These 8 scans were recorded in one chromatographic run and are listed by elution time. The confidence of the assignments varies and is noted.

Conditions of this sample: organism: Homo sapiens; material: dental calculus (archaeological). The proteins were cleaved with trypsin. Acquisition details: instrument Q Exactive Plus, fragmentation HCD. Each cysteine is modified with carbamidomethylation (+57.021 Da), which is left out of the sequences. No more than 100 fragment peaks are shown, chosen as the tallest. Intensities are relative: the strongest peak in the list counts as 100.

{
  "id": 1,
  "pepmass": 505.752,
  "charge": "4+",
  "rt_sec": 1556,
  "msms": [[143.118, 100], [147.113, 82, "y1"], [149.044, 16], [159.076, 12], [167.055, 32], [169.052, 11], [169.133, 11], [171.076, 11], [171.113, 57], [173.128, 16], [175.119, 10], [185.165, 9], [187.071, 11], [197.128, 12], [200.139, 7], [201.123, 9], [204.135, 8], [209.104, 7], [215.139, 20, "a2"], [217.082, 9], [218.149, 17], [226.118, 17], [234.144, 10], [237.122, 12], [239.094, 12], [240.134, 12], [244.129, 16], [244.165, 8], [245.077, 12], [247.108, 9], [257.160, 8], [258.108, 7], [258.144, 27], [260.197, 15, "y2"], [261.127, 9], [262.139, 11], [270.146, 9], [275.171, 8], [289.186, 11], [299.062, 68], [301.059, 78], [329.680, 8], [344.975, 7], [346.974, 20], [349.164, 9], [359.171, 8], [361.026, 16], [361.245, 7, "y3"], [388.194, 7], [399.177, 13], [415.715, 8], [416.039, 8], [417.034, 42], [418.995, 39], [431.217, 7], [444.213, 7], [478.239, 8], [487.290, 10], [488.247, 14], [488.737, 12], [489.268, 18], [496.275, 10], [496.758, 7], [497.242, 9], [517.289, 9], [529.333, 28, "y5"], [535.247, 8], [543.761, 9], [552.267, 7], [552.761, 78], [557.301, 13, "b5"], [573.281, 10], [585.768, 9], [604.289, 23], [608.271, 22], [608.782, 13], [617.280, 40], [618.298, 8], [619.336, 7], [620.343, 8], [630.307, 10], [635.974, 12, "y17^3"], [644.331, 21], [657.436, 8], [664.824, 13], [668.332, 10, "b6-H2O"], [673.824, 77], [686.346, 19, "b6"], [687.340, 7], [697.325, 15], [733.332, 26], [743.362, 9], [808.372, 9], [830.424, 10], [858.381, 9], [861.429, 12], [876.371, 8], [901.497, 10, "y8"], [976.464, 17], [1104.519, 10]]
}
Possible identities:
#1 LERASESTDEEDKPATIK isolated at M+1: fairly confident, 90%

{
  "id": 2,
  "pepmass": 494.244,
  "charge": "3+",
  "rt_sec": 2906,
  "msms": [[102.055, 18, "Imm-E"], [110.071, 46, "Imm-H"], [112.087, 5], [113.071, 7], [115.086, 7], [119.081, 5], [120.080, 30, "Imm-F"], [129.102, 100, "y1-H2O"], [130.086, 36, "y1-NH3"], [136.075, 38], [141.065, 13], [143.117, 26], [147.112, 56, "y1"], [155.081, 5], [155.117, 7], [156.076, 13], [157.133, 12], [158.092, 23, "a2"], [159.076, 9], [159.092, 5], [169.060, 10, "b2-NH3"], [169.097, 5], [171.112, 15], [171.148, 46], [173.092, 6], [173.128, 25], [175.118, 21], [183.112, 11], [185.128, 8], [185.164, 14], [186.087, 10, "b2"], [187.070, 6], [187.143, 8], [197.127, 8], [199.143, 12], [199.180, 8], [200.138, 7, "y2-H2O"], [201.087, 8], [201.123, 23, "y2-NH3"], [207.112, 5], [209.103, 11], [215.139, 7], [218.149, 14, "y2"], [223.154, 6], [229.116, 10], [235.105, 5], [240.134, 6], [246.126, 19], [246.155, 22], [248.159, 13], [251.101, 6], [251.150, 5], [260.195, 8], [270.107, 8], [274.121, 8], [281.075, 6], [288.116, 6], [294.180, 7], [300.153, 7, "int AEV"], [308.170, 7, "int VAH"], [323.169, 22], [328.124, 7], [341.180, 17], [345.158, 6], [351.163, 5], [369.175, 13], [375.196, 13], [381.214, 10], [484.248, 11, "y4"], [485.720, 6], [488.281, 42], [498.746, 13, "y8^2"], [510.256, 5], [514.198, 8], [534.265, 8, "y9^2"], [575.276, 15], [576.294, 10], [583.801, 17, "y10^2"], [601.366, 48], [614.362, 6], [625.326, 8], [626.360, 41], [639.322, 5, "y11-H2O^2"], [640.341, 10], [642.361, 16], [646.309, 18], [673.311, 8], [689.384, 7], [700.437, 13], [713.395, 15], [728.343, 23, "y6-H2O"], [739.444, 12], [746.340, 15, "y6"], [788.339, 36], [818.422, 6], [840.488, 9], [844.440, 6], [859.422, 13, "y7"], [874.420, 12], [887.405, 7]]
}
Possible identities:
#1 NAEVAHIFN[+0.9840]HEAK: confident, 98%

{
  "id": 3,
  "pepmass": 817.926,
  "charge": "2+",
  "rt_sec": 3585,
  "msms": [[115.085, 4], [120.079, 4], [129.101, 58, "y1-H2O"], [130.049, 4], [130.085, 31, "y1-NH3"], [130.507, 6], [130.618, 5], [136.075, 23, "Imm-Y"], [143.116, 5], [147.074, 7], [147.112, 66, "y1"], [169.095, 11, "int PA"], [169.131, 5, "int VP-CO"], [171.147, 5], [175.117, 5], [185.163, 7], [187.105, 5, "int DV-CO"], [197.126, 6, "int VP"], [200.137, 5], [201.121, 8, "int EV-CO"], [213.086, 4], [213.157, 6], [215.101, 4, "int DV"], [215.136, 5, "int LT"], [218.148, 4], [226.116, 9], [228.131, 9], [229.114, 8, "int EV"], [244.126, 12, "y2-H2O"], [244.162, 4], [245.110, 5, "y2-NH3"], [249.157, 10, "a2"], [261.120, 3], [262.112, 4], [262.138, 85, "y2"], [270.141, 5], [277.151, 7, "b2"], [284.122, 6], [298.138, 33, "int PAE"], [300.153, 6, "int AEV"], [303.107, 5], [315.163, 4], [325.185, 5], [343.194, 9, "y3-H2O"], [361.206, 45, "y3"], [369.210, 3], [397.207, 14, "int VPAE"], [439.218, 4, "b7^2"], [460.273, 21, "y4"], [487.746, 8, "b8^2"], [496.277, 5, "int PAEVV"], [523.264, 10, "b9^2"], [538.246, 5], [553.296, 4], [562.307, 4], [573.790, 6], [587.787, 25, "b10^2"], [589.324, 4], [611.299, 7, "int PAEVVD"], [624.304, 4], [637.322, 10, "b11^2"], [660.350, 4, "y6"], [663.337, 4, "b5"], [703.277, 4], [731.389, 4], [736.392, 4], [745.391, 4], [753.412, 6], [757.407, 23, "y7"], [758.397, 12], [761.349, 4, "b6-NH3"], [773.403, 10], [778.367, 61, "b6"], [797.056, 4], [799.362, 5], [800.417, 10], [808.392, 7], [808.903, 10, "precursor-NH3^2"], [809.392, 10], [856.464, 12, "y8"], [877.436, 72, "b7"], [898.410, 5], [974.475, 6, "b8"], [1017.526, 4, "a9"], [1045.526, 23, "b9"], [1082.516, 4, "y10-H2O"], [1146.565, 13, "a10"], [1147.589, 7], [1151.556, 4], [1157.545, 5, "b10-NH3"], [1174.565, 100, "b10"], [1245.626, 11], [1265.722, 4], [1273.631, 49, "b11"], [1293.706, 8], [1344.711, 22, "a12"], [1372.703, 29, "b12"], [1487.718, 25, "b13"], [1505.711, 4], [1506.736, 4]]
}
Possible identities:
#1 YLTREDVPAEVVDK isolated at M+1: confident, 99%

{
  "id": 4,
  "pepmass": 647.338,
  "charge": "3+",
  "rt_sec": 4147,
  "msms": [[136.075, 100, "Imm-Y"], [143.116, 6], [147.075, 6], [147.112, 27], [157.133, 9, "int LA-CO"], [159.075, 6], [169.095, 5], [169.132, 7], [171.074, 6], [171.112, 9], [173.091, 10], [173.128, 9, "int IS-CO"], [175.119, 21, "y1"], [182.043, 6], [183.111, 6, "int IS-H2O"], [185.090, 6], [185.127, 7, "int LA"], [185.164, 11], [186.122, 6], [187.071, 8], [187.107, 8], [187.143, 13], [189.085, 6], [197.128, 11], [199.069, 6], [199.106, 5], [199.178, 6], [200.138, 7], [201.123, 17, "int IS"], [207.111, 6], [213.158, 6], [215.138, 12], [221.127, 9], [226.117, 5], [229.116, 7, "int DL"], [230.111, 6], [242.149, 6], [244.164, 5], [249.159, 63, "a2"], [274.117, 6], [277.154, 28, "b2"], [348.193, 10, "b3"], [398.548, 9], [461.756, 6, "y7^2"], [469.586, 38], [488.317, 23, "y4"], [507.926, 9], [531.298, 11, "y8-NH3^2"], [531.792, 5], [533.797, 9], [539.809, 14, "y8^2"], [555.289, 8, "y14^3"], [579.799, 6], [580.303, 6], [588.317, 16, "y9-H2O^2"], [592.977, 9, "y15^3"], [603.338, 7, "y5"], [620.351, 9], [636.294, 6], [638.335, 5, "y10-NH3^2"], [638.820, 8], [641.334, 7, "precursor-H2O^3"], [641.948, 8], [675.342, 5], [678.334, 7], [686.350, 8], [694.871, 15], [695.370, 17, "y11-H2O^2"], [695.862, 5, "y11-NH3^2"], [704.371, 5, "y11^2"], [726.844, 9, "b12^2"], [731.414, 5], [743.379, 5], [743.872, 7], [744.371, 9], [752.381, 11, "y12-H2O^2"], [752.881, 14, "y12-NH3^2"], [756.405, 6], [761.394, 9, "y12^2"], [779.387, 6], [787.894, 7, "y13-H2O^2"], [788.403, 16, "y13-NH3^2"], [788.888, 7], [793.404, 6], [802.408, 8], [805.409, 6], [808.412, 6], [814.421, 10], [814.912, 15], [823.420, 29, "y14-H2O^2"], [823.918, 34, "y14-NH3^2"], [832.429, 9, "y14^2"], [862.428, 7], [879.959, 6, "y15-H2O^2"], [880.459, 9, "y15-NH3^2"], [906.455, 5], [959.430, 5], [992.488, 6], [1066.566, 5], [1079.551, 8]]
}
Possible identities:
#1 YLAANN[+0.9840]VDRYRDLISR: leaning, 70%
#2 YLAAN[+0.9840]NVDRYRDLISR: doubtful, 15%
Too few site-determining ions to place the modification firmly.

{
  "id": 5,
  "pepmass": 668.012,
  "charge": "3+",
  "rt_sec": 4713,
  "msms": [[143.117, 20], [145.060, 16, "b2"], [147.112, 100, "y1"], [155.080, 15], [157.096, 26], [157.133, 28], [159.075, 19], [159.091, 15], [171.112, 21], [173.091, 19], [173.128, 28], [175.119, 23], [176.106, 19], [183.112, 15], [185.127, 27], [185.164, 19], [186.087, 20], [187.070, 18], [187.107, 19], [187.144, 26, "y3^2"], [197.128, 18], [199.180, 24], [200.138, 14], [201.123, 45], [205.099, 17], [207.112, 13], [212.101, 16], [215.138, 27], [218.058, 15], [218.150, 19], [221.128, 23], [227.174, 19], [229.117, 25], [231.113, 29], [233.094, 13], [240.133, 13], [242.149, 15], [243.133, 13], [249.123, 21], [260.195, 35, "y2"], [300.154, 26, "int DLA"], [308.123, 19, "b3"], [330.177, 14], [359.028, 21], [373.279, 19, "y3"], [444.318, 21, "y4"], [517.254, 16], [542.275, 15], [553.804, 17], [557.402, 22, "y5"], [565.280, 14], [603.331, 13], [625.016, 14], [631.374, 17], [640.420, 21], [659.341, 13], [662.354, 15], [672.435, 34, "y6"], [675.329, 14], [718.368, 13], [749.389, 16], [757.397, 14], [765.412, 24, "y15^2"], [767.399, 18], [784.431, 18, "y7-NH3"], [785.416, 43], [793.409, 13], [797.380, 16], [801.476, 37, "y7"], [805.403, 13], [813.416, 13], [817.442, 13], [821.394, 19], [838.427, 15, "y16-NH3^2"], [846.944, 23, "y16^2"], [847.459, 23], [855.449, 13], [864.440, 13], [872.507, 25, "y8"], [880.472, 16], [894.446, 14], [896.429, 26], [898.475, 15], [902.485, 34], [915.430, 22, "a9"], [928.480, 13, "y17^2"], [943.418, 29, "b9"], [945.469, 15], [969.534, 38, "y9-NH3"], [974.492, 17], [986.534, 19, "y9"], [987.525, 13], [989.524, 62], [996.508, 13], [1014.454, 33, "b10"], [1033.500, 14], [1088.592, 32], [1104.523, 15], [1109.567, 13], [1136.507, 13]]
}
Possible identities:
#1 SGYYSRASAANAEDLALIK isolated at M+2: confident, 99%

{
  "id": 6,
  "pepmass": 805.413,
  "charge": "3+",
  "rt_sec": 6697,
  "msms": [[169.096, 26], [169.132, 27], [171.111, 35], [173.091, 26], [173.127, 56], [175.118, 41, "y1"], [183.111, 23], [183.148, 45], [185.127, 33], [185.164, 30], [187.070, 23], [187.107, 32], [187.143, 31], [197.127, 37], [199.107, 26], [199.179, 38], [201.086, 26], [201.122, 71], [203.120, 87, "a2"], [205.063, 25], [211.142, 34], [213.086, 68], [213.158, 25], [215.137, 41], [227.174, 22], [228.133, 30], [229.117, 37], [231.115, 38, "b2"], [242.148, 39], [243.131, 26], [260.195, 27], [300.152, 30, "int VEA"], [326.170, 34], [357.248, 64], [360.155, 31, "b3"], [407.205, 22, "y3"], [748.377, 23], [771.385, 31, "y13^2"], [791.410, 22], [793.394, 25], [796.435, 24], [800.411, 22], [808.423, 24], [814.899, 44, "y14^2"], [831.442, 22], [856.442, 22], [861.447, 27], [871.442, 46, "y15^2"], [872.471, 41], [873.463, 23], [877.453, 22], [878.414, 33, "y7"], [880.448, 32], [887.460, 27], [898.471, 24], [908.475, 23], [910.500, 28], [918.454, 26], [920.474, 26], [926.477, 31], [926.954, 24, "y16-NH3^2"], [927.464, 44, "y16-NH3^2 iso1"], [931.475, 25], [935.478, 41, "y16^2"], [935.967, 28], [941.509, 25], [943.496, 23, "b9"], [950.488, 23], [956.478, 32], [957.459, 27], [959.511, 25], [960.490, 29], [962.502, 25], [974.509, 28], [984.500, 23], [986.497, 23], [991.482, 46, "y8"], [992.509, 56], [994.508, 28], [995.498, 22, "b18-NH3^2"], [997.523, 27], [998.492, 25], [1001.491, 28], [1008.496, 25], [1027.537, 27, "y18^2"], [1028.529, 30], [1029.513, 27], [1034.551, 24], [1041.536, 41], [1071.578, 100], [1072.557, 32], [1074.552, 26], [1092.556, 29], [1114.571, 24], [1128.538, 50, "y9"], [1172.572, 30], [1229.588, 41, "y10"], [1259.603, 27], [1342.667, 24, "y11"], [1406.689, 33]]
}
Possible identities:
#1 MVEALQLSAQLTHLQEVDMTR isolated at M+1: confident, 98%

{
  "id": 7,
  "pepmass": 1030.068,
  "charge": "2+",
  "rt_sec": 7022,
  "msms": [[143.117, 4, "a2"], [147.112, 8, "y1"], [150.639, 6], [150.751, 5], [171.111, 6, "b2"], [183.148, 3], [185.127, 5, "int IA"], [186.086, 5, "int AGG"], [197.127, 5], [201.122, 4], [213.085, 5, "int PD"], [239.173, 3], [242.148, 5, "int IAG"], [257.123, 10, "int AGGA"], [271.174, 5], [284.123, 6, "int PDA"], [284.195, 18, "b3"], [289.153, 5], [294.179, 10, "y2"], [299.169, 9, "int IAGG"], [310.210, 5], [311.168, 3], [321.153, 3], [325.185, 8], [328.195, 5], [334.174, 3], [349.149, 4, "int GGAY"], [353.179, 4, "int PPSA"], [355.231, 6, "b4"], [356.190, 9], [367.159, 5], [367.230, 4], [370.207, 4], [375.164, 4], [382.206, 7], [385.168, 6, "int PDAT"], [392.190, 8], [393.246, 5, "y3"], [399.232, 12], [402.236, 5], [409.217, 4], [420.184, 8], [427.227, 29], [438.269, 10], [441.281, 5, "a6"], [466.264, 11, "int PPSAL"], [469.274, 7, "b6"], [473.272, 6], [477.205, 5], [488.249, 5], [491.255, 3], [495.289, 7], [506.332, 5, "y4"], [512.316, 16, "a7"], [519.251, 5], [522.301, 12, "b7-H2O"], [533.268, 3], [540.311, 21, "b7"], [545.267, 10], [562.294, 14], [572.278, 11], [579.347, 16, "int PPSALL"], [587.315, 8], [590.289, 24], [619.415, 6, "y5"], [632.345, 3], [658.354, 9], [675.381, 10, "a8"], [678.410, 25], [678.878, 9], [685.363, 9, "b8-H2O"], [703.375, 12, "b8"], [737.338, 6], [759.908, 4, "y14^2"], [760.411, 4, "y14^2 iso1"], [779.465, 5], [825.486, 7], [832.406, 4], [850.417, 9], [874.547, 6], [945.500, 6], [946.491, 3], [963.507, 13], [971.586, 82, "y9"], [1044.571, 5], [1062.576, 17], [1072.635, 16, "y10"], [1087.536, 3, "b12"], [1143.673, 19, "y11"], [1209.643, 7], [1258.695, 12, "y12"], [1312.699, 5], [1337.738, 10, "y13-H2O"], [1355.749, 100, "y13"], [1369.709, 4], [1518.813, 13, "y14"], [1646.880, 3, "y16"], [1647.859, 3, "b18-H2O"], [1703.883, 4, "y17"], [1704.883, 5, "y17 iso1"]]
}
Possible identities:
#1 GLIAGGAYPDATPPSALLVFK isolated at M+1: confident, 99%

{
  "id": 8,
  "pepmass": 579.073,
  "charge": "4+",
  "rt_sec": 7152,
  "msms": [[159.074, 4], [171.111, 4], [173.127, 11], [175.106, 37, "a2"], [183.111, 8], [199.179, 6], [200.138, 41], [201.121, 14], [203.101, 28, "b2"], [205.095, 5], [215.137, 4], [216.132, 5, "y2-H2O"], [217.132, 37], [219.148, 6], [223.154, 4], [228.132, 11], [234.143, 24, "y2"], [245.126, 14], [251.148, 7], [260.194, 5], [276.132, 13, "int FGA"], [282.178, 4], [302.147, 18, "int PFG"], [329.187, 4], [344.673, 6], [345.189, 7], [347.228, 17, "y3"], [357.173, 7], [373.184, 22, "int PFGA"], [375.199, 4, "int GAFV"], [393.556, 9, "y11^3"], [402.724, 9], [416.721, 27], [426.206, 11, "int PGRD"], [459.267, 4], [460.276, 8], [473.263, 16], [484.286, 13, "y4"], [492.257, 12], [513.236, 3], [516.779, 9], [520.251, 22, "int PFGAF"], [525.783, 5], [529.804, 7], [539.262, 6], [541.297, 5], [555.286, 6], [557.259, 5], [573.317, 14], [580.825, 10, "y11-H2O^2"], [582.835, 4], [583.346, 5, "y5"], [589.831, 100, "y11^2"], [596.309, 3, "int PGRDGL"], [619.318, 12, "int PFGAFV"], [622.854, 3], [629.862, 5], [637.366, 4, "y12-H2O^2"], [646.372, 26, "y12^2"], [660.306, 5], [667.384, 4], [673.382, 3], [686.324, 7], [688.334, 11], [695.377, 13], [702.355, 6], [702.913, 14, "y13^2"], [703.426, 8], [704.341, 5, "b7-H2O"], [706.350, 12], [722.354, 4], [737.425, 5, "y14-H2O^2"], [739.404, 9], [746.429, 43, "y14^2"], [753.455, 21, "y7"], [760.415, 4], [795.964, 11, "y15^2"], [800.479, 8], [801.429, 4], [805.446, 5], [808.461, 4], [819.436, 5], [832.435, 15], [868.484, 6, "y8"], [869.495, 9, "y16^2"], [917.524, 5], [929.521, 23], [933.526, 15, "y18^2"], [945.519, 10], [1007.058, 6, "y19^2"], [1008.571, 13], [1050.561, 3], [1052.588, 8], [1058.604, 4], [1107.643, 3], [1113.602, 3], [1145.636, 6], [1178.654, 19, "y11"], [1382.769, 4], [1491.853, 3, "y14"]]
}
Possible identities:
#1 TTPFGAFVSLLPGRDGLVHISK isolated at M+1: confident, 99%